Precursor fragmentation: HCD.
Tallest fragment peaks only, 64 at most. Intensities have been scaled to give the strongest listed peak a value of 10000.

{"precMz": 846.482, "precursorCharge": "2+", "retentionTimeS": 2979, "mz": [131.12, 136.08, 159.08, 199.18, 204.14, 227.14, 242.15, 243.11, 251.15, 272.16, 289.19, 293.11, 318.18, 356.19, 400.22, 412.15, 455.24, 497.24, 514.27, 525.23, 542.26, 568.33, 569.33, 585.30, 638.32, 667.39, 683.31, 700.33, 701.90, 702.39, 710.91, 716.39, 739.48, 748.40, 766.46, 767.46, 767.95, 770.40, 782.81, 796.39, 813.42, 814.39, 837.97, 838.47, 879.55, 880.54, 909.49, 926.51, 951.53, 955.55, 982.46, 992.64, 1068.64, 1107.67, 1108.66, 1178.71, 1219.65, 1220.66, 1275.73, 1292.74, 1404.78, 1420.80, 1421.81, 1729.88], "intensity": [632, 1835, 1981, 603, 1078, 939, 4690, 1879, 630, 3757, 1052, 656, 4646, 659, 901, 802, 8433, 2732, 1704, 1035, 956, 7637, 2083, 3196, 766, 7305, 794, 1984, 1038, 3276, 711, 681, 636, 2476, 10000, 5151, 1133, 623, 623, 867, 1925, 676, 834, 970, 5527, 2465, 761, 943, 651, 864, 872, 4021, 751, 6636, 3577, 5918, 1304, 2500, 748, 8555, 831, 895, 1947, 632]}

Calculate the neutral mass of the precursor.
1690.949 Da, calculated as (m/z − 1.00728) × 2.

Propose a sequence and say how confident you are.
SAIQNADLIVVLHNGK
Estimated confidence: confident

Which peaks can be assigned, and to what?
b2 = 159.08; y2 = 204.14; internal IQ = 242.15; internal QN = 243.11; internal LH = 251.15; b3 = 272.16; y3 = 318.18; b4 = 400.22; y4 = 455.24; b5-NH3 = 497.24; b5 = 514.27; y5 = 568.33; b6 = 585.30; y6 = 667.39; b7-NH3 = 683.31; b7 = 700.33; y13-H2O++ = 701.90; y13-NH3++ = 702.39; y13++ = 710.91; y7 = 766.46; y14++ = 767.46; b8-NH3 = 796.39; b8 = 813.42; p-NH3++ = 837.97; p-NH3++ isotope = 838.47; y8 = 879.55; b9 = 926.51; y9 = 992.64; y10 = 1107.67; y11 = 1178.71; y12-NH3 = 1275.73; y12 = 1292.74; y13 = 1420.80

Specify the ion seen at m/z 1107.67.
The peak at m/z 1107.67 belongs to y10, i.e. the last 10 residues (DLIVVLHNGK), charge 1+.